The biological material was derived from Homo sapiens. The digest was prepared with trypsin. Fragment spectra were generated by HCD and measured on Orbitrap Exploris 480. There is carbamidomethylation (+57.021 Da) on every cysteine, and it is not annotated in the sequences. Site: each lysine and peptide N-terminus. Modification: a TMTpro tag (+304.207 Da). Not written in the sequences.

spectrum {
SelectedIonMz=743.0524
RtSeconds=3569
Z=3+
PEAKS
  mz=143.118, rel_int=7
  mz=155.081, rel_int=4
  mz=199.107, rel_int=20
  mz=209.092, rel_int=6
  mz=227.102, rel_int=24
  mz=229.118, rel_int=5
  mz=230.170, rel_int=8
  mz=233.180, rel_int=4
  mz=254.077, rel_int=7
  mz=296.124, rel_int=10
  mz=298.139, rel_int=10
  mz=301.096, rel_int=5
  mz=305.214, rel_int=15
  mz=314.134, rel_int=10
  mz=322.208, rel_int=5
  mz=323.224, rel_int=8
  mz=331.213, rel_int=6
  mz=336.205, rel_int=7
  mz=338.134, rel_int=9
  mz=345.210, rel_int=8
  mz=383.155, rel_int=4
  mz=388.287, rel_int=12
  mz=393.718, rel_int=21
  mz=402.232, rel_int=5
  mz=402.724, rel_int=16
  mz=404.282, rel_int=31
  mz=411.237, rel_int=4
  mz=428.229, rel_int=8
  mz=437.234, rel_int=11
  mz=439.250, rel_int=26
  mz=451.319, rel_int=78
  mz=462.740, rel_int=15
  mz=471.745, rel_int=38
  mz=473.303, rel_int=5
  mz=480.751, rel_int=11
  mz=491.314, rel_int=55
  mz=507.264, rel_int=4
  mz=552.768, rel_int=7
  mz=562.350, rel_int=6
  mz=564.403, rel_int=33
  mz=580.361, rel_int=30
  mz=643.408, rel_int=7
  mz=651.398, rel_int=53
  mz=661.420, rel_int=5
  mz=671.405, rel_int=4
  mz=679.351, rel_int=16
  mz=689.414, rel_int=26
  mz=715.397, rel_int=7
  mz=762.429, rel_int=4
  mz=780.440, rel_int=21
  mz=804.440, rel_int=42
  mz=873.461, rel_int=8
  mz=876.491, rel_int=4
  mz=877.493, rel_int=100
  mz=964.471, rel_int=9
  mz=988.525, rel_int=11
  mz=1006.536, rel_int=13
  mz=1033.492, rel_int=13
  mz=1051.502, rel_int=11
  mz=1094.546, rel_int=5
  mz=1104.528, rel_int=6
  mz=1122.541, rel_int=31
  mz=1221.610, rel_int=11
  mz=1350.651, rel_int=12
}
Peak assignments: 451.319 y1 | 580.361 y2 | 651.398 y3 | 780.440 y4 | 877.493 y5 | 439.250 y5(2+) | 1006.536 y6 | 404.282 b1 | 491.314 b2 | 689.414 b4 | 804.440 b5 | 964.471 b6 | 1051.502 b7 | 1122.541 b8 | 1221.610 b9 | 1350.651 b10 | 562.350 y2-H2O | 762.429 y4-H2O | 988.525 y6-H2O | 473.303 b2-H2O | 671.405 b4-H2O | 1033.492 b7-H2O | 1104.528 b8-H2O | 661.420 a4 | 1094.546 a8 | 199.107 internal PT | 209.092 internal EP-H2O | 227.102 internal EP | 229.118 internal VE | 296.124 internal PTD-H2O | 298.139 internal PEA | 314.134 internal PTD | 305.214 intact tag
Proposed peptides:
- VSPTDCSAVEPEAEK | 99%
Modifications: only the fixed ones
Calculated mass: 2226.1335 Da
Mass error: +0.8 ppm
Intensity explained: 70%
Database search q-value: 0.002
Organism: Homo sapiens
Measured neutral mass: 2226.135 Da
Cleavage: one end was not made by the enzyme